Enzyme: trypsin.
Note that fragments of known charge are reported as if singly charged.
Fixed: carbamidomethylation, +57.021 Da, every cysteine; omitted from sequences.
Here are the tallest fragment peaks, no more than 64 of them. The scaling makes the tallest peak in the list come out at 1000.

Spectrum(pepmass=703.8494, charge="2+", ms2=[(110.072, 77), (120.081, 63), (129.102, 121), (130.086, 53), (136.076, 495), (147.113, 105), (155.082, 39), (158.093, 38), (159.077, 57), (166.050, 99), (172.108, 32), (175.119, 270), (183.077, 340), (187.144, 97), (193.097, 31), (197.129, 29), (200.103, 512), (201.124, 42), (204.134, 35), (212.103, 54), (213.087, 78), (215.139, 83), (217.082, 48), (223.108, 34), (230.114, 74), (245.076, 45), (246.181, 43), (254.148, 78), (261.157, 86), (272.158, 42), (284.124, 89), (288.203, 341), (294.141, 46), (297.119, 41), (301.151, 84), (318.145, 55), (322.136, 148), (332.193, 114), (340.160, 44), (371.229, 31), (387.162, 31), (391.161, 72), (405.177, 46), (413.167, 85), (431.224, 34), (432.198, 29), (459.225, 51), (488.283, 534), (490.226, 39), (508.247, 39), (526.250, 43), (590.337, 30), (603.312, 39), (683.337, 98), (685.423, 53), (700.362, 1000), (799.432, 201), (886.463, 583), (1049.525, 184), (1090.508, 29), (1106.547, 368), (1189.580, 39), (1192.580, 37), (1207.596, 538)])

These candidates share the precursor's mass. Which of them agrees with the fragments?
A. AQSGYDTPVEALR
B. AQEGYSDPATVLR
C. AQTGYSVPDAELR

(C)
b and y ions with a match: 5 for A, 4 for B and 12 for C.

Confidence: 99%
Fragment assignments:
700.36,y6
886.46,y8
1207.60,y11
488.28,y4
200.10,b2
136.08,imm(Y)
1106.55,y10
288.20,y2
183.08,b2-NH3
175.12,y1
799.43,y7
1049.53,y9
683.34,y6-NH3
284.12,b3-NH3
413.17,internal-PDAE
301.15,b3
213.09,internal-PD
230.11,internal-QT
159.08,internal-TG
212.10,internal-QT-H2O
340.16,b4-H2O
526.25,internal-PDAEL
1189.58,y11-H2O
603.31,y5
158.09,y1-NH3
172.11,a2
197.13,internal-VP